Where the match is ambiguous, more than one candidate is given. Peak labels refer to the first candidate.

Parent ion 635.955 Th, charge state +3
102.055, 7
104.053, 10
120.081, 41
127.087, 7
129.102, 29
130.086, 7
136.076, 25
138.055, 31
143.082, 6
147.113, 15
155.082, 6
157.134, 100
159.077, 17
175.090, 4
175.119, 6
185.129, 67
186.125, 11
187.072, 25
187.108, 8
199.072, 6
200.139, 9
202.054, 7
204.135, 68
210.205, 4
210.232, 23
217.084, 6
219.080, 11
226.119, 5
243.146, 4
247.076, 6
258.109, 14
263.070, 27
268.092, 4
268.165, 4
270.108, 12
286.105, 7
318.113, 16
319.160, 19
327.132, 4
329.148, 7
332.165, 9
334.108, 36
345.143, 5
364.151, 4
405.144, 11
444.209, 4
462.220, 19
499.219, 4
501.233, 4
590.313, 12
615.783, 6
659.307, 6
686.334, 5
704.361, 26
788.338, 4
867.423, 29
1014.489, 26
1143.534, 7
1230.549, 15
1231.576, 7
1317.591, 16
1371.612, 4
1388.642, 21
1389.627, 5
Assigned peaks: 147.113 (y1) | 204.135 (y2) | 319.160 (y3) | 462.220 (y4) | 590.313 (y5) | 704.361 (y6) | 867.423 (y7) | 1014.489 (y8) | 1143.534 (y9) | 1230.549 (y10) | 615.783 (y10^2+) | 1317.591 (y11) | 659.307 (y11^2+) | 1388.642 (y12) | 185.129 (b2) | 332.165 (b3) | 129.102 (y1-H2O) | 130.086 (y1-NH3) | 186.125 (y2-H2O) | 187.108 (y2-NH3) | 444.209 (y4-H2O) | 686.334 (y6-H2O) | 1371.612 (y12-NH3) | 268.165 (b3-CH4SO) | 157.134 (a2) | 143.082 (internal AA) | 159.077 (internal AS) | 187.072 (internal DA) | 199.072 (internal SE-H2O) | 217.084 (internal SE) | 219.080 (internal AM[Oxidation]) | 243.146 (internal NK) | 258.109 (internal DAA) | 263.070 (internal M[Oxidation]D) | 334.108 (internal AM[Oxidation]D) | 345.143 (internal DAAS) | 364.151 (internal SEF) | 405.144 (internal AM[Oxidation]DA) | 501.233 (internal NKE[Methyl]D) | 102.055 (E immonium) | 104.053 (M immonium) | 120.081 (F immonium) | 136.076 (Y immonium)
Candidate peptides:
1. LAM[Oxidation]DAASSEFYNKE[Methyl]DGK (0.85)
2. anything else (0.15)
Molecular formula: C81H124N20O31S
Theoretical neutral mass: 1904.8462 Da
Share of listed intensity explained: 82%
From protein: Enolase (eno, P37869)
Order not fixed by the main ion series: L1-A2, D4-A5

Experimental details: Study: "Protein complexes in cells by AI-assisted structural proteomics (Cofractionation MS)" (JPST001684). Derived from Bacillus subtilis subsp. subtilis str. 168. Recorded for this sample: strain: 168. Proteolysis: trypsin. Mass spectrometer: Q Exactive.